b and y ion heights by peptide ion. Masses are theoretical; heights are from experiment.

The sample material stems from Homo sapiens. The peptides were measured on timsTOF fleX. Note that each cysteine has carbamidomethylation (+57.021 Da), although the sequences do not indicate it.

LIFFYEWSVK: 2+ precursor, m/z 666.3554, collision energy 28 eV
227.18 -> 100 b2
374.24 -> 44 b3
519.29 -> 56 y4
648.34 -> 68 y5
811.40 -> 57 y6
813.42 -> 70 b6
958.47 -> 48 y7
1105.54 -> 56 y8
1218.62 -> 10 y9

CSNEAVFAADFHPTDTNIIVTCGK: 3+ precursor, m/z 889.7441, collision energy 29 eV
362.11 -> 66 b3
491.16 -> 15 b4
562.19 -> 43 b5
661.26 -> 98 b6
859.41 -> 85 y15^2
1003.99 -> 74 y18^2
1089.04 -> 100 y20^2
1210.58 -> 98 y22^2

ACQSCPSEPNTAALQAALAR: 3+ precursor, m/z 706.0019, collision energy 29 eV
359.24 -> 89 y3
360.13 -> 37 b3
447.17 -> 79 b4
501.31 -> 50 y5
598.84 -> 77 y12^2
607.20 -> 100 b5
629.37 -> 67 y6
704.25 -> 21 b6
742.46 -> 22 y7
755.40 -> 77 y15^2
791.28 -> 22 b7
813.49 -> 94 y8
878.94 -> 42 y17^2
884.53 -> 60 y9
920.32 -> 96 b8
985.58 -> 54 y10
1374.54 -> 43 b13